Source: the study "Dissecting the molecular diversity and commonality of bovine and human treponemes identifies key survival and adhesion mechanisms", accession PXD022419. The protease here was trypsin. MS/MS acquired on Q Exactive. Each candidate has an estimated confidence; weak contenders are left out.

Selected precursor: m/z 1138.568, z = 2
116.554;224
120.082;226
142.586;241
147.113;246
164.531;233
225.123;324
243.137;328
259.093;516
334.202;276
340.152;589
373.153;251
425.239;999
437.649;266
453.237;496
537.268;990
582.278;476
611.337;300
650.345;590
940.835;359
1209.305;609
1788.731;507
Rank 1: [Gln->pyro-Glu]-QIDLEEASELETITALFNEK
Match confidence: 0.90
Other candidates: n/a
Modifications: cyclisation to pyroglutamate on the N-terminus | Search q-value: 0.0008 | Neutral mass: 2275.121 Da | Residues the ladder does not order: Q1-I2, E6-L16, F17-E19
Peak labels:
Imm-F: 120.082
y1: 147.113
b2: 225.123
int. LE: 243.137
int. EE: 259.093
b3: 340.152
a4: 425.239
b4: 453.237
y4: 537.268
b5: 582.278